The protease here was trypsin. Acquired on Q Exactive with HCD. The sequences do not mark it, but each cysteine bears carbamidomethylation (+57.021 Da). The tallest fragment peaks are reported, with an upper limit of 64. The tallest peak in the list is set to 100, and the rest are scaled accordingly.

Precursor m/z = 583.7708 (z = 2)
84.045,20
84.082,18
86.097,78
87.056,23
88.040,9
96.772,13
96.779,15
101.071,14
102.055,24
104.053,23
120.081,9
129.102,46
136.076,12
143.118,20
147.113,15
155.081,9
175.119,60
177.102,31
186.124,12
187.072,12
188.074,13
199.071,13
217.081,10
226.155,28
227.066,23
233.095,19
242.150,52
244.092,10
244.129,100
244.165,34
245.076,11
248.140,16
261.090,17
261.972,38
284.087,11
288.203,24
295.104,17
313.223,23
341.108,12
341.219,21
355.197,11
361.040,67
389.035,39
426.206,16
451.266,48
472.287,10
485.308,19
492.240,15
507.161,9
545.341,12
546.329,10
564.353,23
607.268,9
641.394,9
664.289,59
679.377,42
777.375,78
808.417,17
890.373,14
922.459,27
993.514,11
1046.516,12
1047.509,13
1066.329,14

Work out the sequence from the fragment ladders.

The precursor ion (m/z 583.7708, charge 2+) has a neutral mass of 1165.527 Da.

For the y series, read from the C-terminus and start from water plus a proton (19.018):
y1 175.119: +156.101 = R
y2 288.203: +113.084 = L/I
y3 451.266: +163.063 = Y
y4 564.353: +113.087 = L/I
y5 679.377: +115.024 = D
y6 808.417: +129.040 = E
y? 922.459: +114.042 = perhaps N, or G + G
From the final y ion to the whole peptide (MH+): 244.08 = possibly D + E, or M(+15.99) + P

Result: {244.08}{114.042}EDLYLR, incomplete where a mass is shown. Read L as L or I.

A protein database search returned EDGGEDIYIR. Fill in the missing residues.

244.08 = ED (calculated 244.070)
114.042 = GG (calculated 114.043)
The peptide's calculated mass is 1165.525 Da.

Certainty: very high
Fragment ions:
84.045 → Imm-E-H2O
86.097 → Imm-L/I
88.040 → Imm-D
102.055 → a1
136.076 → Imm-Y
175.119 → y1
217.081 → a2
227.066 → b2-H2O
244.092 → internal GGE
245.076 → b2
284.087 → b3-H2O
288.203 → y2
341.108 → b4-H2O
451.266 → y3
564.353 → y4
679.377 → y5
808.417 → y6
922.459 → y8